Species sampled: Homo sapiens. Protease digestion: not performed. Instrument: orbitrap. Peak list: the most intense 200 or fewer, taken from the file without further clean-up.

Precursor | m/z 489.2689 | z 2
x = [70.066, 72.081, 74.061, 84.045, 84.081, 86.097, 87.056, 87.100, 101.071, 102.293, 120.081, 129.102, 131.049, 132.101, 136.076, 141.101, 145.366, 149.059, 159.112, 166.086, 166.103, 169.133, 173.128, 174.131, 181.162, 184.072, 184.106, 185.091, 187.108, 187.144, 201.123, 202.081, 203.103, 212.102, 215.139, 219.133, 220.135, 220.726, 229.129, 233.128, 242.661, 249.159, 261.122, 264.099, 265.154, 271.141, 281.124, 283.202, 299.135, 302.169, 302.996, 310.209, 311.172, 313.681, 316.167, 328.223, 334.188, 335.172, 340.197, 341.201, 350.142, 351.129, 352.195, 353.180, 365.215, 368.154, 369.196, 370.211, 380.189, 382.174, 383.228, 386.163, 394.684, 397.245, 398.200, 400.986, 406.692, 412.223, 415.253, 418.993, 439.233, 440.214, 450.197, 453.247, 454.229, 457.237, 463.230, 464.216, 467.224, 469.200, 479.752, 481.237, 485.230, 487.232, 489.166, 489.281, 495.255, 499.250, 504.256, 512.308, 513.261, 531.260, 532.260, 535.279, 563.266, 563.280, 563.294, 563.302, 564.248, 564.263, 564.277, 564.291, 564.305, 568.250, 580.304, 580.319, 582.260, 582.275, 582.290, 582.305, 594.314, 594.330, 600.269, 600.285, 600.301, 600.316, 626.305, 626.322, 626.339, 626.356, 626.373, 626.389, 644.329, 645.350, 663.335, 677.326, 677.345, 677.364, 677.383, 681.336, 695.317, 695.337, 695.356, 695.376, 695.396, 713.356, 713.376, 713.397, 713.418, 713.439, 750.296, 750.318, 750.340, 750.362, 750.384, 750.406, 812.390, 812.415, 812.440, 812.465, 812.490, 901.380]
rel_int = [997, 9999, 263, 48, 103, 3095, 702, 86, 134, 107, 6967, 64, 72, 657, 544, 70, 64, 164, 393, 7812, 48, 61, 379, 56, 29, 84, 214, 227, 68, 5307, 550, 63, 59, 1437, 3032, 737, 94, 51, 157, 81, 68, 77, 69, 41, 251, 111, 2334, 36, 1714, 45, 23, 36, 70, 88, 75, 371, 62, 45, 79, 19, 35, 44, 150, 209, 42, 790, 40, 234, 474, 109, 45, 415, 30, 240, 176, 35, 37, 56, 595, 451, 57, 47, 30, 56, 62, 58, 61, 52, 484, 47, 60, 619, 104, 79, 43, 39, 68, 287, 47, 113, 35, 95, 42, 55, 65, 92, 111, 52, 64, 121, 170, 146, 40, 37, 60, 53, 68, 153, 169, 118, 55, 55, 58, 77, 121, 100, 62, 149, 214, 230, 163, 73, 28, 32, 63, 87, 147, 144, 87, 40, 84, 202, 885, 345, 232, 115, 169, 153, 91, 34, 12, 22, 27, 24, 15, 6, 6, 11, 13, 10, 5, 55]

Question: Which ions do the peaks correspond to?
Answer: 70.066 -> immonium P | 72.081 -> immonium V | 74.061 -> a1 | 86.097 -> immonium L/I | 87.056 -> immonium N | 87.100 -> immonium L/I 13C | 120.081 -> immonium F | 159.112 -> int(SV-CO) | 166.086 -> y1 | 173.128 -> int(IS-CO) | 174.131 -> int(IS-CO) 13C | 184.072 -> int(NS-H2O) | 184.106 -> int(PN-CO) | 185.091 -> int(SP) | 187.108 -> int(SV) | 187.144 -> a2 | 201.123 -> int(IS) | 202.081 -> int(NS) | 212.102 -> int(PN) | 215.139 -> b2 | 265.154 -> y2 | 281.124 -> int(SPN-H2O) | 299.135 -> int(SPN) | 310.209 -> b3-H2O | 328.223 -> b3 | 386.163 -> int(SPNS) | 397.245 -> b4-H2O | 398.200 -> int(PNSV) | 415.253 -> b4 | 512.308 -> b5 | 563.280 -> y5 | 626.356 -> b6 | 695.376 -> b7-H2O | 713.376 -> b7

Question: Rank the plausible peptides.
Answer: TLISPNSVF
Confidence: 0.99

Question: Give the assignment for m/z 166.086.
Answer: Assignment for m/z 166.086: y1, i.e. the last residue (F), charge 1+.